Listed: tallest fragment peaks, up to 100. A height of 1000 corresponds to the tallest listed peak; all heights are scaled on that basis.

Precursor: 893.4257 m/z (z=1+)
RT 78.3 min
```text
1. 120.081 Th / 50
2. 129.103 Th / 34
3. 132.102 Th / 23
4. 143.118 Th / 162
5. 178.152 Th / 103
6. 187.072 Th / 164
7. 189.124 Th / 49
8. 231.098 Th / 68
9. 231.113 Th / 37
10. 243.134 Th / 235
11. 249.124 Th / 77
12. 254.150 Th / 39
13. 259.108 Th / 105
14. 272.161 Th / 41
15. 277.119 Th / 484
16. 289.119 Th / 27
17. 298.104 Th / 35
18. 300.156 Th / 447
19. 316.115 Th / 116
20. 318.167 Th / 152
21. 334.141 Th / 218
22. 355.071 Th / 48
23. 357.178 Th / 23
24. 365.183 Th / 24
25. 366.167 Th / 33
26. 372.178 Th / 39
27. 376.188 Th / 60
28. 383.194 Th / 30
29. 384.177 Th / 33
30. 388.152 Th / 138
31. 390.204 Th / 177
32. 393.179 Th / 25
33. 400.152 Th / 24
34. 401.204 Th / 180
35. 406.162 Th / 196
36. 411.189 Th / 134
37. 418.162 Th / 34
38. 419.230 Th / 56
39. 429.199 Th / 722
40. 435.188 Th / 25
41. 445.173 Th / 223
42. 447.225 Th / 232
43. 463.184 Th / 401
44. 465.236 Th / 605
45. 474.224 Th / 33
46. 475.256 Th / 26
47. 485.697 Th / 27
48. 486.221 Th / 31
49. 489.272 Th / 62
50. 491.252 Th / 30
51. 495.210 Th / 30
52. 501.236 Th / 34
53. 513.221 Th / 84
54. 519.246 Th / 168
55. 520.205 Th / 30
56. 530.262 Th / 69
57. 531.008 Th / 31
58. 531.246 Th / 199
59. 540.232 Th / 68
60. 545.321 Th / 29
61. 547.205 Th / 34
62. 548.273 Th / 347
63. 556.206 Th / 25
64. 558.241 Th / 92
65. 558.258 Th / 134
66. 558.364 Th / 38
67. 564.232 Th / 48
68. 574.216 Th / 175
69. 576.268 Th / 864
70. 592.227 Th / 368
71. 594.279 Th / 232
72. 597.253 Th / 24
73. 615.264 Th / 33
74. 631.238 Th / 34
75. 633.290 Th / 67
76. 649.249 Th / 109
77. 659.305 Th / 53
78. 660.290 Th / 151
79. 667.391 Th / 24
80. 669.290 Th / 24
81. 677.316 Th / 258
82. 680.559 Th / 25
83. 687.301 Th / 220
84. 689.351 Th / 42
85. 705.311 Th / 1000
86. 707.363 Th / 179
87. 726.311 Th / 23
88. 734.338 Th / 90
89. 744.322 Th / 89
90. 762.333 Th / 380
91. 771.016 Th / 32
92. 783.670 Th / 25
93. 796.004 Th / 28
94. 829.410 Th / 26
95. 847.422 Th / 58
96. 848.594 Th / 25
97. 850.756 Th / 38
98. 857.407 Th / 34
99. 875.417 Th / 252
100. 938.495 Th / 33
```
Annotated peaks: y1 +L at 132.10, y2 +G at 189.12, y3 +E at 318.17, y4 +F at 465.24, y5 +E at 594.28, y6 +I at 707.36, b2 +GE at 187.07, b3 +I at 300.16, b4 +E at 429.20, b5 +F at 576.27, b6 +E at 705.31, b7 +G at 762.33, y4-H2O at 447.23, y6-H2O at 689.35, b4-H2O at 411.19, b5-H2O at 558.26, b6-H2O at 687.30, b7-H2O at 744.32, a3 at 272.16, a4 at 401.20, a5 at 548.27, a6 at 677.32, a7 at 734.34, p-H2O at 875.42, int(EI) at 243.13, int(EF-CO) at 249.12, int(EF-H2O) at 259.11, int(EF) at 277.12, int(FEG) at 334.14, int(EIE) at 372.18, int(EFE-H2O) at 388.15, int(IEF) at 390.20, int(EFE) at 406.16, int(EFEG) at 463.18, int(EIEF) at 519.25, imm F at 120.08
Hits: {"GEIEFEGL": 0.99}
Theoretical neutral mass: 892.4178 Da; Precursor error: +0.7 ppm; Backbone bonds with an ion: 6 of 7; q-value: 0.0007; Species: Homo sapiens

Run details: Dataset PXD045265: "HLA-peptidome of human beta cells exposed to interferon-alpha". The sample originates from Homo sapiens. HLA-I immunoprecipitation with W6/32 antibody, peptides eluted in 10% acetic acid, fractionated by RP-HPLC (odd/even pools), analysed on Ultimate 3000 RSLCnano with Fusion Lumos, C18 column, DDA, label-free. Conditions of this sample: strain: ECN90 beta-cell line; material: pancreatic beta cells; treatment: interferon-alpha; fraction: odd HPLC fractions pool. A protease was not used on the sample before the peptides were measured.